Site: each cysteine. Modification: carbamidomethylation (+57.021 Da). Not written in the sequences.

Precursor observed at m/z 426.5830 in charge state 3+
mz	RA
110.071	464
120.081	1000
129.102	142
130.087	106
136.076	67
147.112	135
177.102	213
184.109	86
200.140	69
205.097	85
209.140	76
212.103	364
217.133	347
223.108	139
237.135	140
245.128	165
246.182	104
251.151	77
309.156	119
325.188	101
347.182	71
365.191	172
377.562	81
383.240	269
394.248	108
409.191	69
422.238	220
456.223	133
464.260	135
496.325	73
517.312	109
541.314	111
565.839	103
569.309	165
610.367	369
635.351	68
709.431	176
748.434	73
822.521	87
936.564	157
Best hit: FPPNIVNIHVK, probability 99%
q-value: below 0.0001; Precursor neutral mass: 1276.727 Da; Order not fixed by the main ion series: none
Peak assignments:
- 110.071: imm H
- 120.081: imm F
- 129.102: y1-H2O
- 130.087: y1-NH3
- 147.112: y1
- 184.109: internal-PN-CO
- 209.140: internal-HV-CO
- 212.103: internal-PN
- 217.133: a2
- 237.135: internal-HV
- 245.128: b2
- 246.182: y2
- 251.151: internal-IH
- 309.156: internal-PPN
- 325.188: internal-PNI
- 365.191: internal-NIH
- 377.562: y10^3+
- 383.240: y3
- 422.238: internal-PPNI
- 456.223: b4
- 464.260: internal-VNIH
- 496.325: y4
- 517.312: y9^2+
- 541.314: a5
- 565.839: y10^2+
- 569.309: b5
- 610.367: y5
- 635.351: internal-PPNIVN
- 709.431: y6
- 822.521: y7
- 936.564: y8

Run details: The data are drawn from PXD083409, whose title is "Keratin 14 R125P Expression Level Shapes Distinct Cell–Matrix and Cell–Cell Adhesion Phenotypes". Taxonomy: Homo sapiens. Experimental condition: material: integrin adhesion complexes from keratinocytes; time: 72 h culture; extract: DTBP-crosslinked integrin adhesion complex isolation, in-gel trypsin digestion. Protein cleavage by trypsin. The instrument was Q Exactive HF.